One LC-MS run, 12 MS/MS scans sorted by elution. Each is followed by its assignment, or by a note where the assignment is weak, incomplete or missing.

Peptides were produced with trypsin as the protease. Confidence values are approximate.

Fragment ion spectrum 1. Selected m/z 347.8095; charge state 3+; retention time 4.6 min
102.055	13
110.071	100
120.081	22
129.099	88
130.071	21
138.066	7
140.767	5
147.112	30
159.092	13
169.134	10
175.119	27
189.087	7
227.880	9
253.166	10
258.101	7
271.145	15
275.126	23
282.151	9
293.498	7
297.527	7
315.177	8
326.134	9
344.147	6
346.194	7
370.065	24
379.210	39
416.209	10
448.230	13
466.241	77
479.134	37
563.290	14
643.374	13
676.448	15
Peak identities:
m/z 110.071: imm(H)
m/z 138.066: b2++
m/z 147.112: y1+
m/z 258.101: b4++
m/z 275.126: b2+
Matches: {"HHCHCNYK": 0.80}

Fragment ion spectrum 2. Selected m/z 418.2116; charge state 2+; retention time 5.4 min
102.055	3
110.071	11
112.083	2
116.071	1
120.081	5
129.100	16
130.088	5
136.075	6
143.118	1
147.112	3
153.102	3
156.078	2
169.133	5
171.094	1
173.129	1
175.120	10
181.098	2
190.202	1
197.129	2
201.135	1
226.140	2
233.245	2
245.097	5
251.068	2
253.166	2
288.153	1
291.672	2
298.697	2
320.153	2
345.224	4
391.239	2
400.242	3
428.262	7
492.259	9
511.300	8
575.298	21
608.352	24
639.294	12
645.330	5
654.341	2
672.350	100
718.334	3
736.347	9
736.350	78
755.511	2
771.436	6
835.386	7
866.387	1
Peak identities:
m/z 169.133: a2+
m/z 175.120: y1+
m/z 197.129: b2+
m/z 288.153: y5-CH4SO++
m/z 320.153: y5++
m/z 345.224: y3+
m/z 428.262: y4-CH4SO+
m/z 492.259: y4+
m/z 575.298: y5-CH4SO+
m/z 639.294: y5+
m/z 672.350: y6-CH4SO+
m/z 736.347: y6+
Matches: {"VPM[+15.9949]M[+15.9949]GIR": 0.90}
Order not fixed by the main ion series: G5-I6

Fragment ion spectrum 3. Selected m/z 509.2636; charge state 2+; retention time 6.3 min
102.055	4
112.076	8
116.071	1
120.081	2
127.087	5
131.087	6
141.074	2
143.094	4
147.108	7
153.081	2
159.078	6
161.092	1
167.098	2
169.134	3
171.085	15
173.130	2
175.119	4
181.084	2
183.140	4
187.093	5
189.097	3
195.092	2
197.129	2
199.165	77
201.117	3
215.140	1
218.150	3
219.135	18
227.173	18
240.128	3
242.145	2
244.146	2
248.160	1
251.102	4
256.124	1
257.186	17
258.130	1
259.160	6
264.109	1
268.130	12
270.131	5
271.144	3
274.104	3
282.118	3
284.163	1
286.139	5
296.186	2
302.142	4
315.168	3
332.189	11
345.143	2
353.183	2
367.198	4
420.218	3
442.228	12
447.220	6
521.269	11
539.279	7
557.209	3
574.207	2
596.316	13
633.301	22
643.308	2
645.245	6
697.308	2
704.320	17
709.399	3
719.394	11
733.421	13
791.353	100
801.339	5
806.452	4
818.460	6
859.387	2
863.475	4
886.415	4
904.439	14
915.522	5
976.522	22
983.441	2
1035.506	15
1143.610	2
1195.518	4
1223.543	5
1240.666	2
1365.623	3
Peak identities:
m/z 218.150: y2+
m/z 227.173: b2+
m/z 274.104: int(SAD)
m/z 315.168: y3-NH3+
m/z 332.189: y3+
m/z 345.143: int(SADA)
m/z 447.220: y4+
m/z 704.320: y7+
m/z 791.353: y8+
m/z 904.439: y9+
Matches: {"LLSADADNAK": 0.99}
Order not fixed by the main ion series: A4-A6, A9-K10

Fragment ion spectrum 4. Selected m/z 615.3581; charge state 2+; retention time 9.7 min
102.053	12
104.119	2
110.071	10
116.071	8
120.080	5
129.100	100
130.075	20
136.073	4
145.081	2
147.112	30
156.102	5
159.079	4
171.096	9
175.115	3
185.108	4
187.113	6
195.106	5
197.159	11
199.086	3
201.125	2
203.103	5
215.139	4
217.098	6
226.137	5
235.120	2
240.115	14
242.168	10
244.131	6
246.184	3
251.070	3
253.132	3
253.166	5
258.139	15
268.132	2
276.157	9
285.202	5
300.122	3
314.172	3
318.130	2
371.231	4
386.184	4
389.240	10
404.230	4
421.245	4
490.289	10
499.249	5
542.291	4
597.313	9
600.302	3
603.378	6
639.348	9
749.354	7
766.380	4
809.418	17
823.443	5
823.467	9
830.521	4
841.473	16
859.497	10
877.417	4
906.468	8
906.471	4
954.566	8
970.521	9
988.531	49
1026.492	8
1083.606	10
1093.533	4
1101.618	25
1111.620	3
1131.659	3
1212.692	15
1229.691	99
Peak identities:
m/z 147.112: y1+
m/z 276.157: y2+
m/z 314.172: b5++
m/z 371.231: b3+
m/z 389.240: y3+
m/z 421.245: b7++
m/z 490.289: y4+
m/z 499.249: int(IEQQ)
m/z 603.378: y5+
m/z 823.467: b7-H2O+
m/z 841.473: b7+
m/z 859.497: y7+
m/z 954.566: b8+
m/z 970.521: y8-H2O+
m/z 988.531: y8+
m/z 1083.606: b9+
m/z 1101.618: y9+
Matches: {"KIEQQLTLEK": 0.99}
Order not fixed by the main ion series: none

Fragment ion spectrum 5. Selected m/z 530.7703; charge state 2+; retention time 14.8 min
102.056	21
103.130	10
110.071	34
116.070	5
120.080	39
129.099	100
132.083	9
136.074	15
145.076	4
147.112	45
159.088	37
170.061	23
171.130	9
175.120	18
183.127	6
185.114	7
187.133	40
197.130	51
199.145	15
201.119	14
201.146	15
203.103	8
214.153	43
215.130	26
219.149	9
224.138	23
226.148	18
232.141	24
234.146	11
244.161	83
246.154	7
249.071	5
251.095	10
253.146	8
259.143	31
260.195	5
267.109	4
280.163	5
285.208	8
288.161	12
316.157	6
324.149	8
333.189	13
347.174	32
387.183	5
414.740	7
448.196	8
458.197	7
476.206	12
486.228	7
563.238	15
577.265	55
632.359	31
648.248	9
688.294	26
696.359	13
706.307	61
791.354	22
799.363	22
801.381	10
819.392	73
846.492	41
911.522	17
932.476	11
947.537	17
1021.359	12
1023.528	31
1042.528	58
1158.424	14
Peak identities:
m/z 102.056: imm(E)
m/z 147.112: y1+
m/z 214.153: a2+
m/z 224.138: b2-H2O+
m/z 347.174: y3+
m/z 577.265: y5+
m/z 688.294: y6-H2O+
m/z 696.359: b6-H2O+
m/z 706.307: y6+
m/z 799.363: b7-H2O+
m/z 801.381: y7-H2O+
m/z 819.392: y7+
m/z 932.476: y8+
Matches: {"QLLETECPK": 0.99}
Order not fixed by the main ion series: T5-E6, C7-P8

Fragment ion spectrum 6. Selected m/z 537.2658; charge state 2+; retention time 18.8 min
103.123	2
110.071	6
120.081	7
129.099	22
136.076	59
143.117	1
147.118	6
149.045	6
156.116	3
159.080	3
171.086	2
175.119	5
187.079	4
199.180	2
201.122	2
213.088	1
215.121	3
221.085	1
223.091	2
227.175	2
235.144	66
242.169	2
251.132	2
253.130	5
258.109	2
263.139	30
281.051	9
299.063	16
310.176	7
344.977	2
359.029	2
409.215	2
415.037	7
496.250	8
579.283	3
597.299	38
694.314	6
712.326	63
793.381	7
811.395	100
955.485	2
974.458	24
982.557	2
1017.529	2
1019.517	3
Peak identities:
m/z 120.081: imm(F)
m/z 136.076: imm(Y)
m/z 175.119: y1+
m/z 235.144: a2+
m/z 263.139: b2+
m/z 409.215: y3+
m/z 496.250: y4+
m/z 579.283: y5-H2O+
m/z 597.299: y5+
m/z 694.314: y6-H2O+
m/z 712.326: y6+
m/z 793.381: y7-H2O+
m/z 811.395: y7+
m/z 974.458: y8+
Matches: {"VYVDTSFSR": 0.99}
Order not fixed by the main ion series: F7-S8

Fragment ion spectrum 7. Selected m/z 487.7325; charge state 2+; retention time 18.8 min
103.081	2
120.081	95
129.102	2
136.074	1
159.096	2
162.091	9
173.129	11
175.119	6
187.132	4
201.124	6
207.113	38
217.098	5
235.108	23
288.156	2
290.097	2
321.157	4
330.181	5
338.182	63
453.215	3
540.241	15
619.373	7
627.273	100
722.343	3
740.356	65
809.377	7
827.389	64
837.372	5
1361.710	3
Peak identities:
m/z 120.081: imm(F)
m/z 136.074: imm(Y)
m/z 173.129: int(SI-CO)
m/z 175.119: y1+
m/z 201.124: int(SI)
m/z 207.113: a2+
m/z 217.098: b2-H2O+
m/z 235.108: b2+
m/z 288.156: int(SIS)
m/z 290.097: int(SSD)
m/z 321.157: y2-NH3+
m/z 330.181: b3-H2O+
m/z 338.182: y2+
m/z 540.241: y4+
m/z 627.273: y5+
m/z 722.343: y6-H2O+
m/z 740.356: y6+
m/z 809.377: y7-H2O+
m/z 827.389: y7+
Matches: {"FSISSDYR": 0.99}
Order not fixed by the main ion series: S5-D6

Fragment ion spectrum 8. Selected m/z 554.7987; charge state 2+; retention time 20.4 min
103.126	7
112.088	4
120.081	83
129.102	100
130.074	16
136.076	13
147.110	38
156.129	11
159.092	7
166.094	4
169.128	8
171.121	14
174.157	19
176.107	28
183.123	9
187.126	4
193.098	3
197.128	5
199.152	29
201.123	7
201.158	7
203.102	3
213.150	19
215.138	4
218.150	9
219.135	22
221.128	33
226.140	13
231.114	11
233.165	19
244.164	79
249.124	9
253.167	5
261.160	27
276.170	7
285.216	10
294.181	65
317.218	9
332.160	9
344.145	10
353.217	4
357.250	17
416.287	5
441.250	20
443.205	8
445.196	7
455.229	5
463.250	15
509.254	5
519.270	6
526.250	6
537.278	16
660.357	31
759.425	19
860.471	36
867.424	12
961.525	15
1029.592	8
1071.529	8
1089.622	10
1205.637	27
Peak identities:
m/z 120.081: imm(F)
m/z 129.102: y1-H2O+
m/z 201.123: y2-NH3+
m/z 218.150: y2+
m/z 221.128: a2+
m/z 231.114: b2-H2O+
m/z 249.124: b2+
m/z 317.218: y3+
m/z 332.160: b3-H2O+
m/z 344.145: int(VDE)
m/z 416.287: y4+
m/z 445.196: int(TVDE)
m/z 660.357: y6+
m/z 759.425: y7+
m/z 860.471: y8+
m/z 961.525: y9+
Matches: {"FTTVDEVVAK": 0.99}
Order not fixed by the main ion series: D5-E6, A9-K10

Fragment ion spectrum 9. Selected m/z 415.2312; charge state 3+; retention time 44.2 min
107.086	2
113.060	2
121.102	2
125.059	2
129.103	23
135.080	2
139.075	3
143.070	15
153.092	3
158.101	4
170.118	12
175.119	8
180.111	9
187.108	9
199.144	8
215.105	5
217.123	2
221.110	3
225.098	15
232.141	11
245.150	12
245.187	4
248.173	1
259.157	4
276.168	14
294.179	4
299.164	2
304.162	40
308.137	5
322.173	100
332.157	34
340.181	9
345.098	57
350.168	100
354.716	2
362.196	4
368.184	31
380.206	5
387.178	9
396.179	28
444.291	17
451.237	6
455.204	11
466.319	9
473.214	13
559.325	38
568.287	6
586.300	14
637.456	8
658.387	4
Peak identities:
m/z 175.119: y1+
m/z 225.098: b2+
m/z 232.141: y2+
m/z 308.137: b3-H2O+
m/z 444.291: y4+
m/z 455.204: b4-H2O+
m/z 473.214: b4+
m/z 559.325: y5+
m/z 568.287: b5-H2O+
m/z 586.300: b5+
m/z 658.387: y6+
Matches: {"SHTFLVDVLGR": 0.99}
Order not fixed by the main ion series: S1-H2, T3-F4, V8-L9

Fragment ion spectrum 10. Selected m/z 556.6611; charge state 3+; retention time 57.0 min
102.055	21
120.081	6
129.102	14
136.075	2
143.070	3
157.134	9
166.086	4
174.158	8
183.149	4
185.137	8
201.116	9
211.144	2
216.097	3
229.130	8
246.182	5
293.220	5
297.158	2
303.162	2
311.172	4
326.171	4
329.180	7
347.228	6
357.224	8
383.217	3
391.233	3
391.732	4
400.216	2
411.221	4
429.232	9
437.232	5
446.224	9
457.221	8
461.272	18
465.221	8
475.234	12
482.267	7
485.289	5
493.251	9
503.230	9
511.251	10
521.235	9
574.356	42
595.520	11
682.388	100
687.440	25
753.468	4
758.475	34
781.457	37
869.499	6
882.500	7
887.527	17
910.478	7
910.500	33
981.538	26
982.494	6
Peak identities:
m/z 102.055: imm(E)
m/z 129.102: y1-H2O+
m/z 183.149: int(PL-CO)
m/z 211.144: int(PL)
m/z 216.097: int(NT)
m/z 246.182: y2+
m/z 311.172: int(INT-H2O)
m/z 326.171: int(PLD)
m/z 329.180: int(INT)
m/z 347.228: y3+
m/z 357.224: b3+
m/z 391.233: b7++
m/z 461.272: y4+
m/z 482.267: b9-H2O++
m/z 485.289: y9-NH3++
m/z 574.356: y5+
m/z 682.388: b6+
m/z 687.440: y6+
m/z 758.475: y7+
m/z 781.457: b7+
m/z 882.500: a8+
m/z 887.527: y8+
m/z 910.500: b8+
m/z 981.538: b9+
Matches: {"SIRPLDVEAIINTVK": 0.99}
Order not fixed by the main ion series: S1-R3, P4-D6, V14-K15

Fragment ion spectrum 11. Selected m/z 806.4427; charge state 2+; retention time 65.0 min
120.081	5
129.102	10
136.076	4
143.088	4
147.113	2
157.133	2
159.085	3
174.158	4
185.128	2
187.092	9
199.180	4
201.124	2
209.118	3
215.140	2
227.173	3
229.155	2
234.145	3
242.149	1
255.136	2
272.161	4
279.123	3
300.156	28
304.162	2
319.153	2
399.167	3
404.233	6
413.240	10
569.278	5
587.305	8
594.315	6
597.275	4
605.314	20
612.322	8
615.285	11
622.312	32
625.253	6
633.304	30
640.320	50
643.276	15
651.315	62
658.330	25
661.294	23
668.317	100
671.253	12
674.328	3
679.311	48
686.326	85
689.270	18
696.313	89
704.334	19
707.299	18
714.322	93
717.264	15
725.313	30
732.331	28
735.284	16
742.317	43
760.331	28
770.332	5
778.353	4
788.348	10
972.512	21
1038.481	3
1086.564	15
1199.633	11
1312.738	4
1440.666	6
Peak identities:
m/z 129.102: y1-H2O+
m/z 147.113: y1+
m/z 234.145: y2+
m/z 272.161: a3+
m/z 300.156: b3+
m/z 413.240: b4+
m/z 972.512: y9+
m/z 1086.564: y10+
m/z 1199.633: y11+
m/z 1312.738: y12+
Matches: {"DAIIINPWDAVAVSK": 0.90}
Order not fixed by the main ion series: D1-I3, P7-V13

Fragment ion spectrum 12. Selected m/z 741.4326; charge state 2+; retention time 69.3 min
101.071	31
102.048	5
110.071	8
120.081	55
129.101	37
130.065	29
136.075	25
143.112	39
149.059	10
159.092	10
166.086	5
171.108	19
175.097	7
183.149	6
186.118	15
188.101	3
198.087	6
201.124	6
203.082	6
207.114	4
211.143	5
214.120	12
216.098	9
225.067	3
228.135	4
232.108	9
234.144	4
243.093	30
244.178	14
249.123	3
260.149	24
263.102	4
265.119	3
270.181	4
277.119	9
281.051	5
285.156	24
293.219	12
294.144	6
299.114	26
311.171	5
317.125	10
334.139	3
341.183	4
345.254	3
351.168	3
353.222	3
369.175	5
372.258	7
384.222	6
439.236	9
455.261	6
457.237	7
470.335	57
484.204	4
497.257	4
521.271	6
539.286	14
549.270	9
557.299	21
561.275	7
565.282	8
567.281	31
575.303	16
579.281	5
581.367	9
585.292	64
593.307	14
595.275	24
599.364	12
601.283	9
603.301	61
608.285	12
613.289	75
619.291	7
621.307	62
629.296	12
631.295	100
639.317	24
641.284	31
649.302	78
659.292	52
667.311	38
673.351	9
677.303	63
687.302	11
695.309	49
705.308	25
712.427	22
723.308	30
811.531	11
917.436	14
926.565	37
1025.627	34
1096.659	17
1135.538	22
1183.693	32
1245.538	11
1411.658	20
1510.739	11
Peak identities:
m/z 101.071: imm(Q)
m/z 369.175: b4-NH3+
m/z 439.236: b5-H2O+
m/z 457.237: b5+
m/z 470.335: y4+
m/z 539.286: b6-NH3+
m/z 581.367: y5-H2O+
m/z 811.531: y7+
m/z 926.565: y8+
m/z 1025.627: y9+
m/z 1096.659: y10+
m/z 1183.693: y11+
Matches: {"GLQSAVDVLEPLLK": 0.90}
Order not fixed by the main ion series: G1-Q3, V8-E10, P11-K14